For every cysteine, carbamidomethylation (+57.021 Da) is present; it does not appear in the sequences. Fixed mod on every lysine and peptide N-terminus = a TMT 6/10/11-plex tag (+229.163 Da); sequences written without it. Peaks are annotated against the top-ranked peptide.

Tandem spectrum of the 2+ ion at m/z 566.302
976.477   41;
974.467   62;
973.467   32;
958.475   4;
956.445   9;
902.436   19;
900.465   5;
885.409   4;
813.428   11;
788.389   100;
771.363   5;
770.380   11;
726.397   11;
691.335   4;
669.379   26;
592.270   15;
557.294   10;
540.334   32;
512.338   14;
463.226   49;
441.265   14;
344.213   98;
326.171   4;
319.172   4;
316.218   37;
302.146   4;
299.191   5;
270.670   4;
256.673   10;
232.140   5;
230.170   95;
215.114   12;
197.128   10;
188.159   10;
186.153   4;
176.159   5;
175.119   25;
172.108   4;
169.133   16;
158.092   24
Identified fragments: 158.092 is y1-NH3 | 169.133 is int PV-CO | 175.119 is y1 | 197.128 is int PV | 215.114 is y2-NH3 | 230.170 is cleaved tag | 232.140 is y2 | 302.146 is y3-NH3 | 316.218 is a1 | 319.172 is y3 | 326.171 is int PVE | 344.213 is b1 | 441.265 is b2 | 463.226 is y5 | 512.338 is a3 | 540.334 is b3 | 557.294 is prec-H2O²⁺ | 592.270 is y6 | 669.379 is b4 | 691.335 is y7 | 726.397 is b5 | 770.380 is y8-H2O | 771.363 is y8-NH3 | 788.389 is y8 | 813.428 is b6 | 900.465 is b7
Sequence: NPVEGSSGR (prob. 99%)
PTMs: only the fixed ones
Elemental formula: C43[13C]4H79N14[15N]O17
Monoisotopic mass: 1130.5883 Da
Backbone bonds with an ion: 8 of 8
Protein match: Poly(rC)-binding protein 1 (PCBP1, Q15365)
Position in protein: 317-325
Measured neutral mass: 1130.589 Da
Residues the ladder does not order: none

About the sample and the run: Source organism: Homo sapiens. Experimental condition: material: lung tissue; clinical group: never-smoker lung adenocarcinoma without EGFR or ALK alteration; extract: tryptic peptides, high-pH reversed-phase fraction, global proteome; fraction: 23. Enzyme used for proteolysis: trypsin. The instrument was Q Exactive, and the fragmentation method was HCD.